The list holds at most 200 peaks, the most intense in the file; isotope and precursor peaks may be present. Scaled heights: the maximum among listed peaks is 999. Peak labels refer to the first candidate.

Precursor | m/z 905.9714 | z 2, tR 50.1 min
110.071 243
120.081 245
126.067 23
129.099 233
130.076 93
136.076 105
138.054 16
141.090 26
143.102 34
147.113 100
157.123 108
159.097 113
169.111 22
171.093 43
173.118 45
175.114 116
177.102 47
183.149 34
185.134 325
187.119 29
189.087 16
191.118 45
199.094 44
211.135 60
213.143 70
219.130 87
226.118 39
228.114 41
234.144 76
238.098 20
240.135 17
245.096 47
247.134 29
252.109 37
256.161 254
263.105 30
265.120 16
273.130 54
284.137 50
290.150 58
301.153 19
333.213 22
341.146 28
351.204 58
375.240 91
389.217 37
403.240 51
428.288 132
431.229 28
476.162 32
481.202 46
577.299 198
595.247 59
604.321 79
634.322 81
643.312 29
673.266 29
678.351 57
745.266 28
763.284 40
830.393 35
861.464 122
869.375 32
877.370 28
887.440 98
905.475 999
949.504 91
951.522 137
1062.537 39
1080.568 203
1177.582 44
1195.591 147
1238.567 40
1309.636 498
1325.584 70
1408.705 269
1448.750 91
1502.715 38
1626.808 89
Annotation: y(1)+ +K (147.113); y(2)+ +S (234.144); y(3)+ +V (333.213); y(8)+ (951.522); y(9)+ +E (1080.568); y(10)+ +D (1195.591); y(11)+ +N (1309.636); y(12)+ +V (1408.705); y(14)+ +AF (1626.808); b(3)+ +IAA (256.161); b(4)+ +F (403.240); y(10)-H2O+ (1177.582); a(4)+ (375.240); int AAF (290.150); int AAFV (389.217); imm(F) (120.081)
Possible identities:
1. IAAFVNDESFIRDVSK [99%]
Modifications: none
Monoisotopic mass: 1809.9261 Da
Error: +1.2 ppm
Matched intensity: 32%
Backbone bonds with an ion: 10 of 15
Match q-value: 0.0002
Protein match: Alpha-1,4 glucan phosphorylase (PYGL, A0AAD8CXU4)

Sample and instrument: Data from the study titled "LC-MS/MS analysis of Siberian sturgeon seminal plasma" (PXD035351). The biological source of the sample is Acipenser baerii. Conditions of this sample: material: seminal plasma; treatment: LH-RH injection. Cleavage enzyme: trypsin. The instrument used was Orbitrap Exploris 480.